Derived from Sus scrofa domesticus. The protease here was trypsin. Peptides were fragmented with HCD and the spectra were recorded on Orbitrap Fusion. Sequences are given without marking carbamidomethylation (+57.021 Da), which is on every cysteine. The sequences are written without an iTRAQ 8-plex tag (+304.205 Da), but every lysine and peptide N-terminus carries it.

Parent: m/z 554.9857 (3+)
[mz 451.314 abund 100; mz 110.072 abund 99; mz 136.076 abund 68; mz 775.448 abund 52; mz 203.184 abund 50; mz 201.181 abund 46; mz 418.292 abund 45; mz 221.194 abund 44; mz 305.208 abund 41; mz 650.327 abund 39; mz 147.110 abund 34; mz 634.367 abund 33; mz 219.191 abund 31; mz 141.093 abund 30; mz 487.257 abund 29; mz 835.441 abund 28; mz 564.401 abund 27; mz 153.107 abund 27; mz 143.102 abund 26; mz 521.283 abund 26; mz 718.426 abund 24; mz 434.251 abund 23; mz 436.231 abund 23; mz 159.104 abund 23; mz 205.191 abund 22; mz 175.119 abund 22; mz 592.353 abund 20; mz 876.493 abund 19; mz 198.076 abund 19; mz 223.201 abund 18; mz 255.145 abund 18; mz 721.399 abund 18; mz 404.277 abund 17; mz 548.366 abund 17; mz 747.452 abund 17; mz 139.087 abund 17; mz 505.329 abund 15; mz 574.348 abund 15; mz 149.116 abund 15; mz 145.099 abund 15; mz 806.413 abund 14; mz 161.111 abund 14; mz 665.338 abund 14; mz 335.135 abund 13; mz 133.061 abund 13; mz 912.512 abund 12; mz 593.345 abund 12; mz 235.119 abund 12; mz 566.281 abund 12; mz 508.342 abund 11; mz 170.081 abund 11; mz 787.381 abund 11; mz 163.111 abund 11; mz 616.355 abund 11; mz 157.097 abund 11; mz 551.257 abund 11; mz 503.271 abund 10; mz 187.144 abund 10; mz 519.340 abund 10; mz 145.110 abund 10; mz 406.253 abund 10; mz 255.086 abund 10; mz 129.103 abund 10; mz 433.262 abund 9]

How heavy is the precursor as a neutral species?
Taking the proton mass 1.00728 off the m/z and then multiplying by 3 gives 1661.935 Da.

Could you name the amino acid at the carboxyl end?
Residue: lysine (K).

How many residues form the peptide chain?
Number of residues: 9.

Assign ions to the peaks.
y1 at 451.314 | y2 at 564.401 | b1 at 418.292 | b2 at 505.329 | b3 at 592.353 | b4 at 721.399 | b5 at 835.441 | y4-NH3²⁺ at 406.253 | b3-H2O at 574.348 | imm. Y at 136.076

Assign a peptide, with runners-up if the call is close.
* LSSENYTLK (almost certain, 99%)

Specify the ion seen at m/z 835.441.
The peak at m/z 835.441 comes from b5, that is, the first 5 residues (LSSEN), charge 1+.